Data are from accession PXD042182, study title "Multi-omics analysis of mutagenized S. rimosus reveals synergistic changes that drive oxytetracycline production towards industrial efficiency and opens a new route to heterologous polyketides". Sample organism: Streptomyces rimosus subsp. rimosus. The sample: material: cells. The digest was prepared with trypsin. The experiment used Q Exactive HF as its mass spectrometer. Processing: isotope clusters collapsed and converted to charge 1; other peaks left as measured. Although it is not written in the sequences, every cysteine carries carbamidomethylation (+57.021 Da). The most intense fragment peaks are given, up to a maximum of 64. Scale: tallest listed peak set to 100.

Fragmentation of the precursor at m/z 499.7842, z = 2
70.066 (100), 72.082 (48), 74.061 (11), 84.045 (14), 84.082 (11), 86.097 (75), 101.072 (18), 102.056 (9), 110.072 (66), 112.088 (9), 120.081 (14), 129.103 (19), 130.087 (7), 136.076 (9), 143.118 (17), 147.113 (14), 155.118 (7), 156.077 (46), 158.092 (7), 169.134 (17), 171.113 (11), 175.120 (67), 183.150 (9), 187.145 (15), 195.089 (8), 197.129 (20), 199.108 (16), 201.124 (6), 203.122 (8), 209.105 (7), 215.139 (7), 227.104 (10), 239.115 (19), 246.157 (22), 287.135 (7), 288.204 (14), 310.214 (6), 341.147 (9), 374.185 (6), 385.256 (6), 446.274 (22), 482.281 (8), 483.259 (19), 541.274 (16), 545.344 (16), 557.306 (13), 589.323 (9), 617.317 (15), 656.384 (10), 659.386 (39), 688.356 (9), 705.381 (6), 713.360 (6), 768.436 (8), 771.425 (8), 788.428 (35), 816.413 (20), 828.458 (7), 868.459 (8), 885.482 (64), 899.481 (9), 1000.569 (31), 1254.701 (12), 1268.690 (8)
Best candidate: LPENVTVAR
Certainty: 99%
Modifications: none
Formula: C43H75N13O14
Theoretical neutral mass: 997.5556 Da
Mass error: -1.8 ppm
Explained intensity: 53%
Cleavages seen: 7 of 8
Taxon: Streptomyces rimosus
Stretches of unproven order: T6-V7
Annotation: 70.066 (immonium P); 72.082 (immonium V); 74.061 (immonium T); 84.045 (immonium E-H2O); 86.097 (immonium L/I); 102.056 (immonium E); 112.088 (immonium R-NH3); 143.118 (internal VA-CO); 158.092 (y(1)-NH3); 171.113 (internal VA); 175.120 (y(1)); 183.150 (a(2)); 199.108 (internal PE-CO); 201.124 (internal VT); 227.104 (internal PE); 246.157 (y(2)); 341.147 (internal PEN); 446.274 (y(4)); 545.344 (y(5)); 659.386 (y(6)); 788.428 (y(7)); 868.459 (y(8)-NH3); 885.482 (y(8))